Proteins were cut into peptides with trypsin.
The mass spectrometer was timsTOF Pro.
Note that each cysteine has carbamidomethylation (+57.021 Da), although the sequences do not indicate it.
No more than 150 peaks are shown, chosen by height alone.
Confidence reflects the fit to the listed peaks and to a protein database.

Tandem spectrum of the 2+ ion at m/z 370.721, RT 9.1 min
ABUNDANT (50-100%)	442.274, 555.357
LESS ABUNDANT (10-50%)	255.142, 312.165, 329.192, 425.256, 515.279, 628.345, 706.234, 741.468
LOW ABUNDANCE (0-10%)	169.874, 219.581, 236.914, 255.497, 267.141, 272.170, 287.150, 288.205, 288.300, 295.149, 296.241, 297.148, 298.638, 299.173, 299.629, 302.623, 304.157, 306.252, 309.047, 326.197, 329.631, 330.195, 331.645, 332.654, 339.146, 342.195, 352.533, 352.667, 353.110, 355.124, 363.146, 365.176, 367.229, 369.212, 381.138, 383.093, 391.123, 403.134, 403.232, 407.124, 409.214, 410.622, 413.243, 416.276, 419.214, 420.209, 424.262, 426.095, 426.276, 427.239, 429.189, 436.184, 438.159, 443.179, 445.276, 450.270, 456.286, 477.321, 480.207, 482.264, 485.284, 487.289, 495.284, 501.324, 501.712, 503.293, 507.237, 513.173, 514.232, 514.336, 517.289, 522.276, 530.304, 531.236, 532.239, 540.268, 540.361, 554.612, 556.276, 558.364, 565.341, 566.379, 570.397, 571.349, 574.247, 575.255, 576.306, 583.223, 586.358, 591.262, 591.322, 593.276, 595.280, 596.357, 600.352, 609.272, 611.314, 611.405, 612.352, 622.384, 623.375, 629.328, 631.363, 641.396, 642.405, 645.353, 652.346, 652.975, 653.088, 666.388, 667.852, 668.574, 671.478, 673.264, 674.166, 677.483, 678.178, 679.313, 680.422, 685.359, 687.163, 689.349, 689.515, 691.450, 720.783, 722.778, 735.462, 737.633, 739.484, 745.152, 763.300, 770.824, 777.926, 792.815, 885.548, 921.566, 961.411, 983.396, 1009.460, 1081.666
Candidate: GQILGPR
How sure: 80%
Also possible: none of these 20%
Measured neutral mass: 739.427 Da
Identified fragments: 255.142 [y2-17] | 272.170 [y2] | 299.173 [b3] | 312.165 [y3-17] | 329.192 [y3] | 330.195 [y3 M+1] | 425.256 [y4-17] | 442.274 [y4] | 555.357 [y5] | 666.388 [y6-17]